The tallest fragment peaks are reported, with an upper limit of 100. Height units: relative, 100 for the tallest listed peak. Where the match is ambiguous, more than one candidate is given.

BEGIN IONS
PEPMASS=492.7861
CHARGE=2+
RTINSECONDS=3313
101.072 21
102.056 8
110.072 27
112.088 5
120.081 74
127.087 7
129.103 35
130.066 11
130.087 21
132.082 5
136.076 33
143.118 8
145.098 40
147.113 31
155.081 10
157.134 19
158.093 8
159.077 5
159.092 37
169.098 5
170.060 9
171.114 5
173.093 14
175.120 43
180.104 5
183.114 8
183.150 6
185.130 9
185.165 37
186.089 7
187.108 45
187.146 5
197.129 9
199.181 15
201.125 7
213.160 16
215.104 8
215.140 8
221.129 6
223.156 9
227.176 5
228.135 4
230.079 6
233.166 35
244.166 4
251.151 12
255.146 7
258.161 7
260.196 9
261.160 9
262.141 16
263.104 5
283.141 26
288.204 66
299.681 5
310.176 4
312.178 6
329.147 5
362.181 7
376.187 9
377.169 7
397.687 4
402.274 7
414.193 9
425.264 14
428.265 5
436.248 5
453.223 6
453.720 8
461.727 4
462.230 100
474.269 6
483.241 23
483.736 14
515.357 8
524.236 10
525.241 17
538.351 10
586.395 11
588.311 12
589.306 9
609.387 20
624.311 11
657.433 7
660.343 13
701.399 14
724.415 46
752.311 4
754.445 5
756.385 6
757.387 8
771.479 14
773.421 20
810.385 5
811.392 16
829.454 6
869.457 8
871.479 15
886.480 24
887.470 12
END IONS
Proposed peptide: LFN[Deamidated]AIIHR
Assignment confidence: very high
Alternative assignments: -
Elemental formula: C46H73N13O11; Theoretical neutral mass: 983.5553 Da; Precursor error: +2.4 ppm; Backbone bonds with an ion: 7 of 7; Protein's organism: Homo sapiens; Measured neutral mass: 983.558 Da
Marked peaks: 175.120 is y1; 312.178 is y2; 425.264 is y3; 538.351 is y4; 609.387 is y5; 724.415 is y6; 871.479 is y7; 436.248 is y7^2; 261.160 is b2; 376.187 is b3; 158.093 is y1-NH3; 233.166 is a2; 110.072 is immonium H; 112.088 is immonium R-NH3; 120.081 is immonium F

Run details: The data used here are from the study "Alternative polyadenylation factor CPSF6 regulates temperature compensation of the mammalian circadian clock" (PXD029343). This sample is of Homo sapiens origin. Sample details: strain: U-2 OS; material: cells. The protease used was trypsin. Acquired on Q Exactive HF with HCD.